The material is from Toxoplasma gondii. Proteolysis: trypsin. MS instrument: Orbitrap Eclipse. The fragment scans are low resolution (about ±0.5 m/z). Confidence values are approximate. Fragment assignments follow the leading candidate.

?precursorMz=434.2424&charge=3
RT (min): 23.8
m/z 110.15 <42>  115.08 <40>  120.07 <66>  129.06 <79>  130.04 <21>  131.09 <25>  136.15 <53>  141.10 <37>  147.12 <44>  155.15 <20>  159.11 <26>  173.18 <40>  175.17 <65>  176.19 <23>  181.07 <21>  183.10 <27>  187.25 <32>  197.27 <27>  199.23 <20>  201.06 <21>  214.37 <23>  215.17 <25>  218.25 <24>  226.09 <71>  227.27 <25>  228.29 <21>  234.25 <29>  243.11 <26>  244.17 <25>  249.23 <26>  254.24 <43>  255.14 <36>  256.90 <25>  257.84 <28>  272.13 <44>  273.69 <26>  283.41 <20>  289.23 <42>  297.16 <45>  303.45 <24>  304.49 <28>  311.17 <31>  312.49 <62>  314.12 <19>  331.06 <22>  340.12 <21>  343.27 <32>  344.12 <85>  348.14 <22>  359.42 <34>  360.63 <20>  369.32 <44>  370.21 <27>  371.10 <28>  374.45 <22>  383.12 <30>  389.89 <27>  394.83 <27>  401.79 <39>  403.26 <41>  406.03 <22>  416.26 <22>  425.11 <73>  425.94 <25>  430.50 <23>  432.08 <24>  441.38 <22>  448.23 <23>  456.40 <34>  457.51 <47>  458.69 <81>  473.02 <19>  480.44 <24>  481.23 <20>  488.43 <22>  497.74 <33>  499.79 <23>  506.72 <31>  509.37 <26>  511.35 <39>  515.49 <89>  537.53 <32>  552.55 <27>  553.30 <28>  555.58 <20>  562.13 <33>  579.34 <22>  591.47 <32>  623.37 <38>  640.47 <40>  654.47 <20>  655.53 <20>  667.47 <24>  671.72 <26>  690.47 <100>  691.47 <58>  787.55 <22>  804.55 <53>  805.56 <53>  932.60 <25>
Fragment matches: y1 +R = 175.17; y3 +AP = 343.27; y4 +L = 456.40; y6 +PH = 690.47; y7 +N = 804.55; y8 +Q = 932.60; y9^3+ +P = 344.12; b2 +GT = 159.11; b4 +IP = 369.32; a2 = 131.09; y2-18 or b3-18 = 254.24; y2 or b3 = 272.13; y9^2+ or b10^2+ = 515.49; imm. H = 110.15; y6 isotope = 691.47
Suggested sequence: GTIPQNPHLAPR
Confidence in the match: low
Not ruled out: GTLPQNPHLAPR [low]
Precursor neutral mass: 1299.705 Da